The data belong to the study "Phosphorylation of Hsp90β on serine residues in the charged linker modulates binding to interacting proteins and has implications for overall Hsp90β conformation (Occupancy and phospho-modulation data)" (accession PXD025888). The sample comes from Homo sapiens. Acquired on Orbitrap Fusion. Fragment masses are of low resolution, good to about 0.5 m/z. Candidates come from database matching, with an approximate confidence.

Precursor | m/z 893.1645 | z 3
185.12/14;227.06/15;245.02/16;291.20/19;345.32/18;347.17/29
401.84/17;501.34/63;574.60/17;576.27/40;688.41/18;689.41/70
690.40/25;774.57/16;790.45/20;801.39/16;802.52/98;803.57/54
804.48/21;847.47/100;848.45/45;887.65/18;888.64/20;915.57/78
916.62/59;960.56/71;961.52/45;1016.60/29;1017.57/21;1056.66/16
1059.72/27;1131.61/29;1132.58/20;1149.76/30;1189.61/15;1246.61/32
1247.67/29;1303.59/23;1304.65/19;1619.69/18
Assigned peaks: 291.20 -> y2 +K[+8.0142]K[+8.0142], 501.34 -> y4 +PL, 790.45 -> y7 +GMT, 847.47 -> y8 +G, 960.56 -> y9 +L, 1059.72 -> y10 +V, 1303.59 -> y12 +DE, 576.27 -> b5, 689.41 -> b6 +L, 345.32 -> b6²⁺, 802.52 -> b7 +L, 401.84 -> b7²⁺, 915.57 -> b8 +L, 1016.60 -> b9 +T, 1131.61 -> b10 +D, 1246.61 -> b11 +D, 801.39 -> b14-NH3²⁺ or b14-H2O²⁺, 690.40 -> b6 iso1, 803.57 -> b7 iso1, 848.45 -> y8 iso1, 961.52 -> y9 iso1, 1017.57 -> b9 iso1, 1132.58 -> b10 iso1, 1247.67 -> b11 iso1, 1304.65 -> y12 iso1
Proposed sequence: R[+10.0083]PNVVLLLTDDQDEVLGGMTPLK[+8.0142]K[+8.0142], probability 99%
Mods: a heavy SILAC label on R1, a heavy SILAC label on K23 and a heavy SILAC label on K24; Calculated mass: 2676.4731 Da; Error: -0.5 ppm; Matched intensity: 76%; From protein: N-acetylglucosamine-6-sulfatase (GNS, P15586); Species: Homo sapiens; Stretches of unproven order: R1-V5, D13-E14, G18-T20, P21-L22